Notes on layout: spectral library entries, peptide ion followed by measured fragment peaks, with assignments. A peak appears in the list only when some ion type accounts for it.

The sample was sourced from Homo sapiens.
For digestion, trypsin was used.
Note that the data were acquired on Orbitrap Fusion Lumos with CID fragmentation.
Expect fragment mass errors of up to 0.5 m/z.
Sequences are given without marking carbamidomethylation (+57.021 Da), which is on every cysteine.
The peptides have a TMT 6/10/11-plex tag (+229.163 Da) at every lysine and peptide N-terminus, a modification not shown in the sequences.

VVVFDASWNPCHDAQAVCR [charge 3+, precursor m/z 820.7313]
Masse 789.6, Int. 100 (b5+)
Masse 1213.6, Int. 97 (y10+)
Masse 607.4, Int. 92 (y10++)
Masse 1247.7, Int. 72 (b9+)
Masse 947.6, Int. 68 (b7+)
Masse 790.5, Int. 54 (b5+ M+1)
Masse 704.5, Int. 53 (y6+)
Masse 956.6, Int. 43 (y8+)
Masse 664.3, Int. 36 (y11++)
Masse 836.4, Int. 35 (y14++)
Masse 929.6, Int. 33 (b7-H2O+)
Masse 558.9, Int. 31 (y9++)
Masse 1014.1, Int. 23 (b16++)
Masse 860.6, Int. 23 (b6+)
Masse 705.4, Int. 23 (y6+ M+1)
Masse 1063.5, Int. 22 (b17++)
Masse 1116.6, Int. 22 (y9+)
Masse 527.4, Int. 19 (b3+)
Masse 1327.6, Int. 19 (y11+)
Masse 757.4, Int. 18 (y12++)
Masse 1066.7, Int. 17 (y18++)
Masse 711.4, Int. 16 (y18+++)
Masse 893.8, Int. 15 (y15++)
Masse 1214.8, Int. 15 (y10+ M+1)
Masse 674.6, Int. 14 (b4+)
Match probability: 0.99

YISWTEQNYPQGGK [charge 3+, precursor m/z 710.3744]
Masse 358.3, Int. 100 (y1-H2O+ or y5++)
Masse 490.4, Int. 61 (y3+)
Masse 626.4, Int. 60 (b8++)
Masse 715.5, Int. 58 (y5+)
Masse 1414.8, Int. 57 (b9+)
Masse 1009.6, Int. 29 (b6+)
Masse 439.8, Int. 23 (y6++)
Masse 779.5, Int. 23 (b4+)
Masse 880.5, Int. 22 (b5+)
Masse 1251.7, Int. 21 (b8+)
Masse 1137.7, Int. 19 (b7+)
Masse 433.4, Int. 17 (y2+)
Masse 618.5, Int. 17 (y4+)
Masse 506.4, Int. 15 (b2+)
Masse 617.6, Int. 14 (b8-H2O++)
Masse 1415.8, Int. 13 (b9+ M+1)
Masse 849.0, Int. 13 (b12++)
Masse 716.5, Int. 12 (y5+ M+1)
Masse 878.6, Int. 12 (y6+)
Masse 569.3, Int. 10 (b7++)
Masse 601.4, Int. 8 (y4-NH3+)
Masse 376.3, Int. 8 (y1+)
Masse 697.5, Int. 7 (y5-H2O+)
Masse 593.5, Int. 7 (b3+)
Masse 761.5, Int. 6 (b4-H2O+)
Masse 756.5, Int. 5 (b10++)
Masse 992.6, Int. 5 (y7+)
Masse 473.4, Int. 5 (y3-NH3+)
Masse 625.4, Int. 4 (y9++)
Masse 1252.6, Int. 4 (b8+ M+1)
Masse 881.5, Int. 4 (b5+ M+1)
Masse 1010.5, Int. 4 (b6+ M+1)
Masse 600.4, Int. 4 (y4-H2O+)
Masse 877.5, Int. 4 (b13++)
Masse 820.5, Int. 4 (b11++)
Masse 780.5, Int. 4 (b4+ M+1)
Masse 491.4, Int. 3 (y3+ M+1)
Masse 1234.7, Int. 3 (b8-NH3+)
Masse 1138.8, Int. 3 (b7+ M+1)
Masse 1397.8, Int. 3 (b9-NH3+)
Masse 991.6, Int. 2 (b6-H2O+)
Masse 393.3, Int. 2 (b1+)
Masse 879.5, Int. 2 (y6+ M+1)
Match probability: 0.99

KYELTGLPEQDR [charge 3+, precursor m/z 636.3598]
Masse 575.9, Int. 100 (b6++)
Masse 867.2, Int. 58 (b11++)
Masse 440.4, Int. 51 (b3++)
Masse 745.6, Int. 27 (b9++)
Masse 644.4, Int. 25 (y5+)
Masse 547.4, Int. 24 (y4+ or b5++)
Masse 496.9, Int. 21 (b4++)
Masse 915.5, Int. 17 (y8+)
Masse 814.5, Int. 17 (y7+)
Masse 418.3, Int. 16 (y3+)
Masse 1263.8, Int. 14 (b7+)
Masse 1028.6, Int. 12 (y9+)
Masse 627.3, Int. 11 (y5-NH3+)
Masse 376.0, Int. 9 (b2++)
Masse 630.5, Int. 8 (prec-H2O+++)
Masse 809.6, Int. 6 (b10++)
Masse 1150.7, Int. 5 (b6+)
Masse 757.4, Int. 4 (y6+)
Masse 294.3, Int. 4 (b1++)
Masse 587.5, Int. 4 (b1+)
Masse 322.8, Int. 3 (y5++)
Masse 1157.6, Int. 3 (y10+)
Masse 992.7, Int. 3 (b4+)
Masse 879.5, Int. 3 (b3+)
Masse 1320.8, Int. 3 (y11+)
Masse 645.4, Int. 3 (y5+ M+1)
Masse 1029.6, Int. 3 (y9+ M+1)
Masse 916.5, Int. 3 (y8+ M+1)
Masse 815.4, Int. 2 (y7+ M+1)
Masse 401.3, Int. 2 (y3-NH3+)
Masse 400.3, Int. 2 (y3-H2O+)
Masse 588.6, Int. 2 (b1+ M+1)
Masse 1264.9, Int. 2 (b7+ M+1)
Masse 1093.7, Int. 2 (b5+)
Match probability: 0.99

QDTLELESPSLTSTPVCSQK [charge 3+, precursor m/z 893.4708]
Masse 947.6, Int. 100 (y6+)
Masse 772.8, Int. 72 (b12++)
Masse 948.6, Int. 59 (y6+ M+1)
Masse 713.3, Int. 44 (b11-H2O++)
Masse 1058.6, Int. 37 (b7+)
Masse 1145.7, Int. 35 (b8+)
Masse 1059.6, Int. 30 (b7+ M+1)
Masse 1146.7, Int. 27 (b8+ M+1)
Masse 767.8, Int. 25 (y12++)
Masse 474.5, Int. 23 (y6++)
Masse 1048.7, Int. 20 (y7+)
Masse 857.4, Int. 18 (b14-H2O++)
Masse 751.5, Int. 17 (y4+)
Masse 1049.7, Int. 16 (y7+ M+1)
Masse 875.9, Int. 14 (y14++)
Masse 811.3, Int. 14 (y13++)
Masse 1135.7, Int. 13 (y8+)
Masse 816.6, Int. 13 (b5+)
Masse 1236.7, Int. 12 (y9+)
Masse 1732.9, Int. 11 (y14-NH3+)
Masse 656.4, Int. 11 (b10-H2O++)
Masse 1136.7, Int. 11 (y8+ M+1)
Masse 929.7, Int. 9 (b6+)
Masse 1237.7, Int. 9 (y9+ M+1)
Masse 376.3, Int. 8 (y1+)
Masse 591.5, Int. 8 (y3+)
Masse 752.6, Int. 5 (y4+ M+1)
Masse 1731.9, Int. 5 (b14+)
Masse 1442.9, Int. 5 (b11+)
Masse 817.6, Int. 5 (b5+ M+1)
Masse 504.4, Int. 4 (y2+)
Masse 1443.9, Int. 4 (b11+ M+1)
Masse 1543.8, Int. 3 (b12+)
Masse 1127.7, Int. 3 (b8-H2O+)
Masse 675.7, Int. 3 (y10++)
Masse 687.5, Int. 3 (b4+)
Masse 592.5, Int. 2 (y3+ M+1)
Masse 1330.7, Int. 2 (b10+ M+1)
Masse 1329.7, Int. 2 (b10+)
Masse 850.5, Int. 2 (y5+)
Masse 1630.9, Int. 2 (b13+)
Match probability: 0.99

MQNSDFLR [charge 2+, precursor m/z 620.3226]
Masse 805.5, Int. 100 (b5+)
Masse 435.4, Int. 71 (y3+)
Masse 952.5, Int. 23 (b6+)
Masse 1065.6, Int. 17 (b7+)
Masse 611.7, Int. 16 (prec-H2O++)
Masse 879.5, Int. 8 (y7+)
Masse 361.3, Int. 6 (b1+)
Masse 489.4, Int. 6 (b2+)
Masse 603.4, Int. 5 (b3+)
Masse 751.4, Int. 4 (y6+)
Masse 862.5, Int. 4 (y7-NH3+)
Masse 690.5, Int. 3 (b4+)
Masse 788.5, Int. 3 (b5-NH3+)
Masse 418.4, Int. 3 (y3-NH3+)
Masse 333.3, Int. 3 (a1+)
Masse 271.3, Int. 2 (y2-NH3+)
Masse 1037.6, Int. 2 (a7+)
Masse 376.4, Int. 2 (y6++)
Masse 436.4, Int. 2 (y3+ M+1)
Masse 1066.6, Int. 1 (b7+ M+1)
Match probability: 0.99

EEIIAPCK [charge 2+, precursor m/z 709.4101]
Masse 633.5, Int. 100 (y3+)
Masse 601.4, Int. 80 (b3+)
Masse 488.4, Int. 51 (b2+)
Masse 785.6, Int. 42 (b5+)
Masse 376.3, Int. 38 (y1+)
Masse 704.5, Int. 27 (y4+)
Masse 817.6, Int. 23 (y5+)
Masse 687.5, Int. 21 (y4-NH3+)
Masse 359.2, Int. 19 (b1+)
Masse 714.5, Int. 19 (b4+)
Masse 705.5, Int. 16 (y4+ M+1)
Masse 573.4, Int. 16 (a3+)
Masse 930.7, Int. 15 (y6+)
Masse 377.3, Int. 13 (y1+ M+1)
Masse 1059.8, Int. 11 (y7+)
Masse 460.3, Int. 10 (a2+)
Masse 536.3, Int. 9 (y2+)
Masse 1042.5, Int. 7 (b7+)
Match probability: 0.99